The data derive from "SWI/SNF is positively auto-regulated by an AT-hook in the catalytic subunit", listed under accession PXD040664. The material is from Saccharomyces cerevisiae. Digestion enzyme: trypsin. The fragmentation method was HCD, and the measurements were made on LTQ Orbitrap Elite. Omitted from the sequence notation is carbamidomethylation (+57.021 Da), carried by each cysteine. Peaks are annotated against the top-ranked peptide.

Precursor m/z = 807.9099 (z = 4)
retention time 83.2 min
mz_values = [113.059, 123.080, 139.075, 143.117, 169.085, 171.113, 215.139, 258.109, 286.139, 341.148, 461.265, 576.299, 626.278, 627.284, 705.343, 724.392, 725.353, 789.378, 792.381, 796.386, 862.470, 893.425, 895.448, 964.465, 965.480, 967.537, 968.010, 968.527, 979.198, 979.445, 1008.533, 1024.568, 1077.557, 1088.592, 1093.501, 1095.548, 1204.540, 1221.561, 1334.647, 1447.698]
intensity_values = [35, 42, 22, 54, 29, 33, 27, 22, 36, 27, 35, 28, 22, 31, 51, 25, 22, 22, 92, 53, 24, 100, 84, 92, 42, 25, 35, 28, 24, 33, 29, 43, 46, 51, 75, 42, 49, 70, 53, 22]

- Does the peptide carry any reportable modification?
  No modifications to list.

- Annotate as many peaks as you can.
  461.265 is y4+ | 576.299 is y5+ | 705.343 is y6+ | 792.381 is y7+ | 893.425 is y8+ | 964.465 is y9+ | 1093.501 is y10+ | 1221.561 is y11+ | 1334.647 is y12+ | 171.113 is b2+ | 286.139 is b3+ | 626.278 is b6+ | 796.386 is b8+ | 895.448 is b9+ | 1008.533 is b10+ | 1204.540 is y11-NH3+ | 1077.557 is b11-H2O+ | 143.117 is a2+ | 215.139 is int TL | 258.109 is int QE | 341.148 is int DPQ

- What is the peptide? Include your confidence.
  GIDPQDGLVLSVAGQTETLIQEATSEDNLSK [confident, 99%]

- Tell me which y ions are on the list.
  y4, y5, y6, y7, y8, y9, y10, y11 and y12.

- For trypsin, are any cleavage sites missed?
  There are none.

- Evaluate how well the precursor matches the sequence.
  Expected m/z 807.9084; deviation +1.9 ppm.

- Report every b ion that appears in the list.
  b2, b3, b6, b8, b9 and b10.